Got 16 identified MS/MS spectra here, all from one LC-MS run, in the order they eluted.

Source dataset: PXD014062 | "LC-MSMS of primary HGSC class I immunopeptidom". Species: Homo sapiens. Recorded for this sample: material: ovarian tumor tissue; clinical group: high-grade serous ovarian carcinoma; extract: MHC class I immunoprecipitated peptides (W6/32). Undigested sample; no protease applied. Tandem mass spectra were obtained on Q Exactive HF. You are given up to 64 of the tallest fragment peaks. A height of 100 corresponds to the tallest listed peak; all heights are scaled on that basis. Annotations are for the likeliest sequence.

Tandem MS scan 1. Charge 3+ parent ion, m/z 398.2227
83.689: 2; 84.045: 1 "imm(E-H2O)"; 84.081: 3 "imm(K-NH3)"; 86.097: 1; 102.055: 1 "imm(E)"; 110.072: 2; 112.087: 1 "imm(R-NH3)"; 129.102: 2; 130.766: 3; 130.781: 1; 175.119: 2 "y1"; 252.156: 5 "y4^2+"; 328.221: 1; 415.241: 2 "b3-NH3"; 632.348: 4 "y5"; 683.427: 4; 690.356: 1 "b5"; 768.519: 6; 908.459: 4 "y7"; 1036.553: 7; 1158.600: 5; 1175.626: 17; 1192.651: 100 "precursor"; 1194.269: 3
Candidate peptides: {"KRFEEATRR": "fairly high"}

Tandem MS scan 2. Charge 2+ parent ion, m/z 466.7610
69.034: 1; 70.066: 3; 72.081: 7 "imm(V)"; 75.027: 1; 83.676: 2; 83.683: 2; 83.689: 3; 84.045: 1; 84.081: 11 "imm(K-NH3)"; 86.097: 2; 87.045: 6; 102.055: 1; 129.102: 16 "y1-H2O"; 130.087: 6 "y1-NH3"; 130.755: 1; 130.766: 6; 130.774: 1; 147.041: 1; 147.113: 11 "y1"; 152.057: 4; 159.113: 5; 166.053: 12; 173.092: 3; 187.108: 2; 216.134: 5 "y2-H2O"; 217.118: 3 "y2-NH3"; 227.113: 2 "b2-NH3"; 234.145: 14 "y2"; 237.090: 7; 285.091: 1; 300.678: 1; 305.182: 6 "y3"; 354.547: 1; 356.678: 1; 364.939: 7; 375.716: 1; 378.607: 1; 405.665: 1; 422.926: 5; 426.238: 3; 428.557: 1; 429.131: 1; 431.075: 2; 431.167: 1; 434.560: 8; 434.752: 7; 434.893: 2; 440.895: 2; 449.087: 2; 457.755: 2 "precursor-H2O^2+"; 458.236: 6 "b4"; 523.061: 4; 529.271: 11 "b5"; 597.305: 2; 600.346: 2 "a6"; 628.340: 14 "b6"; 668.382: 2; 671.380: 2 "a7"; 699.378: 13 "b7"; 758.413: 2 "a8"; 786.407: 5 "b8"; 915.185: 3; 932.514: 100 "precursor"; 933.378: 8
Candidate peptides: {"SRVDAVASK": "high"}

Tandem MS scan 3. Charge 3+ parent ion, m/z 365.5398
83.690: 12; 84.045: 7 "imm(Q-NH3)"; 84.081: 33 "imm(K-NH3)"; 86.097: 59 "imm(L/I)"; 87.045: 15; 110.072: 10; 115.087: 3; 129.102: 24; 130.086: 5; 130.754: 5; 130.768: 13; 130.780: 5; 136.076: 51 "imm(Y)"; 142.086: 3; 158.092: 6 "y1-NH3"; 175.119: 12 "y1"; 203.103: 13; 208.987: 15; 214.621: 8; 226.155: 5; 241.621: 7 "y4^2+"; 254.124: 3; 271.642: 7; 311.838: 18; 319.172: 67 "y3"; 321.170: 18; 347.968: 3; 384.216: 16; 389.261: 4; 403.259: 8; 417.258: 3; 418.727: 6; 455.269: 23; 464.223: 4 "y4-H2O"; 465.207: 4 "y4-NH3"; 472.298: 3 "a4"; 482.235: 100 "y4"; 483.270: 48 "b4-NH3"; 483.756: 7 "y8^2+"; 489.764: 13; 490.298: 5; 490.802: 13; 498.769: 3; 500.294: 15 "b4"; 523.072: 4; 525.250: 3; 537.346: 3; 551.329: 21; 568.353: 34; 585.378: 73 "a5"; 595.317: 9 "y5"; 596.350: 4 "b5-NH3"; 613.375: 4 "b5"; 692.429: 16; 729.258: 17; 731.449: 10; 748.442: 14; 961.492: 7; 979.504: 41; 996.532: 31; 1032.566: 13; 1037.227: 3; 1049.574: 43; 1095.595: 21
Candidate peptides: {"KRSQIYGSR": "high"}

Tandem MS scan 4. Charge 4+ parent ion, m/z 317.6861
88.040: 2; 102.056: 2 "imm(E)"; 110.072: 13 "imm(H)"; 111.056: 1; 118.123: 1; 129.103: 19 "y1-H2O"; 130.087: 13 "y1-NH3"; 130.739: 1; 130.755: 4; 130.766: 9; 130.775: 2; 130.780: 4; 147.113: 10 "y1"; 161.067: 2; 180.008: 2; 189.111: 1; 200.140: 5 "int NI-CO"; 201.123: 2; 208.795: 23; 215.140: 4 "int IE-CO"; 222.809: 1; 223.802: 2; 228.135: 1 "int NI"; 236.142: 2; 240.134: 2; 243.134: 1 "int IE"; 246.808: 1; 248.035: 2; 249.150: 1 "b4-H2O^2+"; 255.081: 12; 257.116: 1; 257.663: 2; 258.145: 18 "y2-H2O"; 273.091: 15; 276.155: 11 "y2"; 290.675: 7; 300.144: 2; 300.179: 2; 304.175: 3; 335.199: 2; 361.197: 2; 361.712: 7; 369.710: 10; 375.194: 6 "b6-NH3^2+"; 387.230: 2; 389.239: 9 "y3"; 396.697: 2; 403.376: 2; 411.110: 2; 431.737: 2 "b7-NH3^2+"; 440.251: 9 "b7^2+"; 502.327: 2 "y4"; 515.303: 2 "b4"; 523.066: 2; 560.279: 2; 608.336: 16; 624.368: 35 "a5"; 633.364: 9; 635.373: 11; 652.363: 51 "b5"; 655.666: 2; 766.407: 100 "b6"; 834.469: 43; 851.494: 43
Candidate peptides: {"RRTTHNIIEK": "high"}

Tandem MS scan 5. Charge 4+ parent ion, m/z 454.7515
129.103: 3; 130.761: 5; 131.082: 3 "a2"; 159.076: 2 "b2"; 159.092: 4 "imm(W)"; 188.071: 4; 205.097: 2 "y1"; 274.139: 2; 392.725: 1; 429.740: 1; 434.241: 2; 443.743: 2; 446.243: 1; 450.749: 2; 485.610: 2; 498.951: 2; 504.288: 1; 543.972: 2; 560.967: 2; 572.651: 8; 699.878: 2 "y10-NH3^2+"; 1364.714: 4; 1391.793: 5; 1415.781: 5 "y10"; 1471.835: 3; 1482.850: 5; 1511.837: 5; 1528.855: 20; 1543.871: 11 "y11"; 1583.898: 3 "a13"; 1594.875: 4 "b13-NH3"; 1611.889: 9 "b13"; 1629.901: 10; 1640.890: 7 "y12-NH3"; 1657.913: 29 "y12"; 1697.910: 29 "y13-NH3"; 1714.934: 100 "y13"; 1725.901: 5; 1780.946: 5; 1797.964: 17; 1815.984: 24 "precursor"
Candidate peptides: {"TGNKIRYNSKRRHW": "fairly high"}

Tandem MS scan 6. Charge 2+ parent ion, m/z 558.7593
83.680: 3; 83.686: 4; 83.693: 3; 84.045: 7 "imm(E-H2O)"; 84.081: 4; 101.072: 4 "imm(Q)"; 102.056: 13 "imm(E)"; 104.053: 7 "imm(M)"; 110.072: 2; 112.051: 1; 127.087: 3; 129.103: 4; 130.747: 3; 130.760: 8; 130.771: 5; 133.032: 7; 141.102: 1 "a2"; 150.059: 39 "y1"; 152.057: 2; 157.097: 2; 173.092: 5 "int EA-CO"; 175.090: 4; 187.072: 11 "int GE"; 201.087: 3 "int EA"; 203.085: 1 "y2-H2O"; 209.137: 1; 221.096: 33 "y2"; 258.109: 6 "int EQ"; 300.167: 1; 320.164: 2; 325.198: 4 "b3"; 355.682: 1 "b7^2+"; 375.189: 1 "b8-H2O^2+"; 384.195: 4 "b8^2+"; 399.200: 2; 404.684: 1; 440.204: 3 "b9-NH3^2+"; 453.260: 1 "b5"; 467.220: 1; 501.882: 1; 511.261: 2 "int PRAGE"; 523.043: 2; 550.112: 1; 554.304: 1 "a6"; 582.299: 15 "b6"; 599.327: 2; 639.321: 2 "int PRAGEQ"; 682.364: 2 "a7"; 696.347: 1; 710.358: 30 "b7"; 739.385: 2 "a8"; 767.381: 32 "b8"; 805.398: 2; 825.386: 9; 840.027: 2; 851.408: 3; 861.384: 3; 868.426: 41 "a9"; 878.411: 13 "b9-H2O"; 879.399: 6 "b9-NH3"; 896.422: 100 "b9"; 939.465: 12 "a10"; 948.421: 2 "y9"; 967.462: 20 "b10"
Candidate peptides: {"APRAGEQGEAM": "high"}

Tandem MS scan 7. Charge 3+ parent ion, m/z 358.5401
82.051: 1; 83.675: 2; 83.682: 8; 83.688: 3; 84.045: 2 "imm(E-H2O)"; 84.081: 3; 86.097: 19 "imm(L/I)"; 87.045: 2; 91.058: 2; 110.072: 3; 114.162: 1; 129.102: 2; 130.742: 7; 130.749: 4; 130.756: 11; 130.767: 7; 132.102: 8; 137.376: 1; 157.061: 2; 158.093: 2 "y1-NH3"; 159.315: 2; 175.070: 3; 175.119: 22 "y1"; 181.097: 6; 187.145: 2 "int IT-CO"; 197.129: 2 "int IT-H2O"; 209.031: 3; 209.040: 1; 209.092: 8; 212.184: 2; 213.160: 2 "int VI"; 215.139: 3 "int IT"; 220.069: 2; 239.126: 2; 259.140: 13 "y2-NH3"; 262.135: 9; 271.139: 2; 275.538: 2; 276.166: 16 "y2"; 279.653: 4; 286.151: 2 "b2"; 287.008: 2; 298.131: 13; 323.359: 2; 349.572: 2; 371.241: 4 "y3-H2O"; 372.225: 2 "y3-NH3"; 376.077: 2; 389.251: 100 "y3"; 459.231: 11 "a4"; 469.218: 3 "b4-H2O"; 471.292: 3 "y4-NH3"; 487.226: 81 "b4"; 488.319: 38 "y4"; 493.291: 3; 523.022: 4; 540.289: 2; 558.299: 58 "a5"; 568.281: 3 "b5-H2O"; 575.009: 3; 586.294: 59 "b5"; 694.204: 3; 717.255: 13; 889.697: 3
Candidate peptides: {"ERSNVVITR": "high"}

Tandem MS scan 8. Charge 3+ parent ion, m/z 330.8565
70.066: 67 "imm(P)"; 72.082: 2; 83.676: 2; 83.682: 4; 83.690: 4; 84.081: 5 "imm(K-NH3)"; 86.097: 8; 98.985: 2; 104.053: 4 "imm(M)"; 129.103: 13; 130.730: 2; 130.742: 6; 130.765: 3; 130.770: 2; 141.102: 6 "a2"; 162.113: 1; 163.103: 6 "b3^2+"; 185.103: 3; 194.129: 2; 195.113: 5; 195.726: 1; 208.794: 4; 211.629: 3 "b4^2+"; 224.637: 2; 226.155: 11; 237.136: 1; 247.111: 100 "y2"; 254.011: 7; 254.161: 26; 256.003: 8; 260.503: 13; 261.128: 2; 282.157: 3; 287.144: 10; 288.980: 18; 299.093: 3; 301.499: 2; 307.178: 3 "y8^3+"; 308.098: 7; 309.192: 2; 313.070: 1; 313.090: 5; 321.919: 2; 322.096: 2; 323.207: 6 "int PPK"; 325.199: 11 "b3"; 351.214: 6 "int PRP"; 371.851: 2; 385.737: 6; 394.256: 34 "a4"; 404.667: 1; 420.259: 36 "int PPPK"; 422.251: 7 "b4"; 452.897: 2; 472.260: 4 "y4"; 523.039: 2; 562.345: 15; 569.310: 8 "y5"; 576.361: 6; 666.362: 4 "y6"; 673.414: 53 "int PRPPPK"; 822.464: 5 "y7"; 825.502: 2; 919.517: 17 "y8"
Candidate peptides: {"APRPPPKPM": "high"}

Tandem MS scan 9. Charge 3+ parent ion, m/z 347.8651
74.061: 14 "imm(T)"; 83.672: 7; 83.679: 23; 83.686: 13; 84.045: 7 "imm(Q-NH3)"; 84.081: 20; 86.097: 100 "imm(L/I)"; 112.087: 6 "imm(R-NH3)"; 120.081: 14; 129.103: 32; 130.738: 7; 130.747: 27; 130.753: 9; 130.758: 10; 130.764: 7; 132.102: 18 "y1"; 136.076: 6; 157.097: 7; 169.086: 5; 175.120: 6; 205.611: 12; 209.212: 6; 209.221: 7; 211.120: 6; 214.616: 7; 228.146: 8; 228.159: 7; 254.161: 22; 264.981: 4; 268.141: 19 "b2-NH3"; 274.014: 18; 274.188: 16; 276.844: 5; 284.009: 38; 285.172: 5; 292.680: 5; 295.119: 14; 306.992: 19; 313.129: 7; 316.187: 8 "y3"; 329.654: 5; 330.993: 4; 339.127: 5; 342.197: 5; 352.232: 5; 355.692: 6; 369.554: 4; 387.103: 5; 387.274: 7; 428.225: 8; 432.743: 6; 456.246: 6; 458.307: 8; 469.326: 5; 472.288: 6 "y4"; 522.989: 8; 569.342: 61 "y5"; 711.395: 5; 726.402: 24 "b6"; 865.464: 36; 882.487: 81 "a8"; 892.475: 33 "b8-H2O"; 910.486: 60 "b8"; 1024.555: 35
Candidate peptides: {"QRSTPRPSL": "high"}

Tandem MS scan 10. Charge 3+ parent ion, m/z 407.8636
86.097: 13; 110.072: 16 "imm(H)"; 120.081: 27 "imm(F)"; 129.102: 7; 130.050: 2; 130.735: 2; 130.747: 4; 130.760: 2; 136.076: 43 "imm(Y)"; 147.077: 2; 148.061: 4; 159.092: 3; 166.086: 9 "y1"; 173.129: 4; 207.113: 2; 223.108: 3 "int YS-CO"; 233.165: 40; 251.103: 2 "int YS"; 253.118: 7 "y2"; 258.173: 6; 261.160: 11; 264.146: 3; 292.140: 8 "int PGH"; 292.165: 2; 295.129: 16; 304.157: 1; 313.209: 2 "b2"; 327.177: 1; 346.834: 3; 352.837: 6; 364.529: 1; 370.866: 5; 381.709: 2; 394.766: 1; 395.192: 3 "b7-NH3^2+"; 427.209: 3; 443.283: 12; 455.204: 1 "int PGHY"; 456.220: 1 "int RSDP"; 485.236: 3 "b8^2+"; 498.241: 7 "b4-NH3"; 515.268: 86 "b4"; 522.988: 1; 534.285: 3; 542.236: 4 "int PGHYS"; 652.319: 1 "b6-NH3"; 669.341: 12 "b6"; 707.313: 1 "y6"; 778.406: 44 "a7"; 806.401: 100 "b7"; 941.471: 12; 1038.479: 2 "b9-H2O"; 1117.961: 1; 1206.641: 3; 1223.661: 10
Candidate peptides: {"RRSDPGHYSF": "high"}

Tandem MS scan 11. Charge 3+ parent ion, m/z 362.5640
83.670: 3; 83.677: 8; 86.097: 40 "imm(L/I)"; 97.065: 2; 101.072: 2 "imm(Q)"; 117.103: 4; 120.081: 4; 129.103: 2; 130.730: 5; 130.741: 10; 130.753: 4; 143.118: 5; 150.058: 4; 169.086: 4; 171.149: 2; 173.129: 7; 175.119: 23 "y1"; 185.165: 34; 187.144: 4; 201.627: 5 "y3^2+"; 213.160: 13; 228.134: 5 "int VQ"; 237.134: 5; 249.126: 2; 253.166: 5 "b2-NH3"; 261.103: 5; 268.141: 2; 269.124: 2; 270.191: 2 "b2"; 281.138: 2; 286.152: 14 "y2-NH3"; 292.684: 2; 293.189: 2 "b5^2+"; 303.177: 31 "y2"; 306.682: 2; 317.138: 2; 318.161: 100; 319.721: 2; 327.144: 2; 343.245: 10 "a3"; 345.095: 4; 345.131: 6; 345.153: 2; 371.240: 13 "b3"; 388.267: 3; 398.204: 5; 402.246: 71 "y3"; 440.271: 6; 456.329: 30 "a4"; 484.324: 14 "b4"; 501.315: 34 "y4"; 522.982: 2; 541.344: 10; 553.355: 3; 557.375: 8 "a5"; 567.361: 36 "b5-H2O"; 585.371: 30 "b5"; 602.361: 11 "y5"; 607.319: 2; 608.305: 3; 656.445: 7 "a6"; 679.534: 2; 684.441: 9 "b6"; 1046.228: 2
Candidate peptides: {"IRTITVVQR": "high"}

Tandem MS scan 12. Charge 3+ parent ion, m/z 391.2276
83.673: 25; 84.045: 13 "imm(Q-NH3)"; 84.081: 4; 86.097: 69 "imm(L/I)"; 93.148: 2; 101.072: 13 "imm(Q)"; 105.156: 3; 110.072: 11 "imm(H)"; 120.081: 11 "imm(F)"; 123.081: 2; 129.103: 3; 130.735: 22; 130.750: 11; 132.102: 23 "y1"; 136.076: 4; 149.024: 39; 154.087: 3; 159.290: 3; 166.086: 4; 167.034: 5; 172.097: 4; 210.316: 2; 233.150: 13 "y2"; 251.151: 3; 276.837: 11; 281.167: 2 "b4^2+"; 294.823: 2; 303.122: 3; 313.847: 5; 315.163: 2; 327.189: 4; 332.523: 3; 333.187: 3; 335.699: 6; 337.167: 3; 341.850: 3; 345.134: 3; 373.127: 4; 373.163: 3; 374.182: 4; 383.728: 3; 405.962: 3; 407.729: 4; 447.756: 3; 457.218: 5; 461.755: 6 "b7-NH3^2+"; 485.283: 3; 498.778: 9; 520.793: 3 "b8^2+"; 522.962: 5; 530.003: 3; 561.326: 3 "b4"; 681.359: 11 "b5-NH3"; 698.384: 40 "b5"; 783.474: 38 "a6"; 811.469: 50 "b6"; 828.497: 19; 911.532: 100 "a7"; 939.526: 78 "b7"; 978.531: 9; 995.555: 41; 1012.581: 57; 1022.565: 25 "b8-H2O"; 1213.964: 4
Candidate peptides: {"TRFRHLQTL": "high"}

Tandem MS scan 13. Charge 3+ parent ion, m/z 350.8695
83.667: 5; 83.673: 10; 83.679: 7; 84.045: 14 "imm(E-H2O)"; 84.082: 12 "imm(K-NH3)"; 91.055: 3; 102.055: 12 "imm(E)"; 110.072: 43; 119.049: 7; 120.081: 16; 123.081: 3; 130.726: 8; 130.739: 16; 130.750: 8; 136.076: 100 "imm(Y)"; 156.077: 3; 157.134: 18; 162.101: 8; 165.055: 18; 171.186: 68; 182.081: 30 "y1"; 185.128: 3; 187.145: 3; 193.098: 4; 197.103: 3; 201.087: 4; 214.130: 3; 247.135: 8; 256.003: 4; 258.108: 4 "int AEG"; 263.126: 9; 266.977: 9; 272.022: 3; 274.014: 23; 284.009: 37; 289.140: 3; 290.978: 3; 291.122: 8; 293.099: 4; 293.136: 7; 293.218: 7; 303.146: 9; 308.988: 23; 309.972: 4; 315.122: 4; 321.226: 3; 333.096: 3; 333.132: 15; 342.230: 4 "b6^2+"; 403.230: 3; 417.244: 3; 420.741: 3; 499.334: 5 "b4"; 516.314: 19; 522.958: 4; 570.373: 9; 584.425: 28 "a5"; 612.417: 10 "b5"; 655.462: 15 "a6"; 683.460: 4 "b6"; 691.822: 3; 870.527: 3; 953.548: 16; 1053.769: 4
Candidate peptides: {"KRTLIAEGY": "fairly high"}

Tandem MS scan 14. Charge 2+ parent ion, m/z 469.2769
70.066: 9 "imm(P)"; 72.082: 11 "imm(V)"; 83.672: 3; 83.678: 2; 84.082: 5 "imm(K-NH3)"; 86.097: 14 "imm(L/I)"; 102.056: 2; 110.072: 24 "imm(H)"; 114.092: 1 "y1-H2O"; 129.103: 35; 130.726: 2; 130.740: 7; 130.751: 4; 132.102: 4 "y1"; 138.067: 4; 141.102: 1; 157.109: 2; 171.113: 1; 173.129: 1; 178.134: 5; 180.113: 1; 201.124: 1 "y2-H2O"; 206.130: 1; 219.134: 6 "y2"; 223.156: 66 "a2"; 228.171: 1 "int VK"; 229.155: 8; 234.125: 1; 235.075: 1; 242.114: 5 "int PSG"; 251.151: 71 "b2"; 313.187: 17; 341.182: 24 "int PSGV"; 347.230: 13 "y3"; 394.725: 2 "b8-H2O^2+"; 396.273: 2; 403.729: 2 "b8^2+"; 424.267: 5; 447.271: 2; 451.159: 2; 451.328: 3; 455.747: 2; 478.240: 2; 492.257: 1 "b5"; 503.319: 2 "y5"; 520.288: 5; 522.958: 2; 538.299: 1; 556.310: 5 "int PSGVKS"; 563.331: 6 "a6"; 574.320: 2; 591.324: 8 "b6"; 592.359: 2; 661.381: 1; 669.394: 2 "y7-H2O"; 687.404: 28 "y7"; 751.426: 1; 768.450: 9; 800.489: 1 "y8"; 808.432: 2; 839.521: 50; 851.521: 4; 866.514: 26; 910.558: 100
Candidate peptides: {"HLPSGVKSL": "high"}

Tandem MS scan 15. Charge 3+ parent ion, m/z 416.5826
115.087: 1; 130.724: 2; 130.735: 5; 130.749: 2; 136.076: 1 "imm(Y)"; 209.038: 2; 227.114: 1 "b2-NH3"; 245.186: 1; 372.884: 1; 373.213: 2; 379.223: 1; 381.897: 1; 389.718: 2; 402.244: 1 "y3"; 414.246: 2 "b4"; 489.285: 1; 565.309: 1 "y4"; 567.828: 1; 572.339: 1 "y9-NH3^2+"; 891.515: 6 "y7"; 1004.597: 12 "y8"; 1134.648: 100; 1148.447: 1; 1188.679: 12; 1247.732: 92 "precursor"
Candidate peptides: {"SRLGLRYNRL": "fairly high"}

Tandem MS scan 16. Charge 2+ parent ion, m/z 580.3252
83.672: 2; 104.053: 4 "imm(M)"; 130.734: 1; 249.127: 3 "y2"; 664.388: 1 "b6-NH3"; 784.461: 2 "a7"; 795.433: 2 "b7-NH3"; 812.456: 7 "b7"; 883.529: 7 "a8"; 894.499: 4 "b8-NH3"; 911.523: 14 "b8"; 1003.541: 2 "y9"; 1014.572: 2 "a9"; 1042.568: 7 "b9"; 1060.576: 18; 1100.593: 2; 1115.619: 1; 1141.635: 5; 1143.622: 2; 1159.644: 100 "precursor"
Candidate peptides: {"RPRATVMVMV": "fairly high"}